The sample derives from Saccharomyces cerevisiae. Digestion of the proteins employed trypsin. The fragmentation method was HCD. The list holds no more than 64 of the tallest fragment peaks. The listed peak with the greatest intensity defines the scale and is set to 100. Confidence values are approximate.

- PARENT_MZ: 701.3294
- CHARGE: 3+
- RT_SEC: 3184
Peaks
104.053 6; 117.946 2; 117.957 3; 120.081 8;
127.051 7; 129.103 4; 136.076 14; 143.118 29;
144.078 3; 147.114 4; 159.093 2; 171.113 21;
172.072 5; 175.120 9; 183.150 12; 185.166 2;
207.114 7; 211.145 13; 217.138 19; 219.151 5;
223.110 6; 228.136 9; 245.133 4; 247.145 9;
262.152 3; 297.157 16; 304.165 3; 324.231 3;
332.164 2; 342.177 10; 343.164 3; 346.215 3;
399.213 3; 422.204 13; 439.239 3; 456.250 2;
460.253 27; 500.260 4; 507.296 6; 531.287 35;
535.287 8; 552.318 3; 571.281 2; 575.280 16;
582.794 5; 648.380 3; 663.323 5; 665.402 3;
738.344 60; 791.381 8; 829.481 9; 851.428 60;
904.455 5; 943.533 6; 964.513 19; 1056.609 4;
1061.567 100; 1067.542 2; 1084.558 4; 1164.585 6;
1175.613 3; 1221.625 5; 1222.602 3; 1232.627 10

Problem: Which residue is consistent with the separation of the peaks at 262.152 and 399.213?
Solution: Taking the difference yields 137.061, in agreement with histidine (H), residue mass 137.059.

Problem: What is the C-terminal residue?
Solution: That is arginine (R).

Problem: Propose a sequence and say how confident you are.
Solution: MLSFEGDTGPYLQYTHSR
Probability: 0.99

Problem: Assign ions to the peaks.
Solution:
imm(M): 104.053
imm(F): 120.081
imm(Y): 136.076
y1: 175.120
a2: 217.138
b2: 245.133
y2: 262.152
a3: 304.165
b3: 332.164
y3: 399.213
y4: 500.260
y9++: 582.794
y5: 663.323
y6: 791.381
y7: 904.455
y8: 1067.542
y9: 1164.585
y10: 1221.625
Likely co-fragmented peptide: GLGNPLLYDGVER/2 at m/z 701.87, with b2 171.113, b3 228.136, b4 342.177, y4 460.253, b6 552.318, y5 575.280, b7 665.402, y6 738.344, y7 851.428, y8 964.513, y9 1061.567, y10 1175.613, y11 1232.627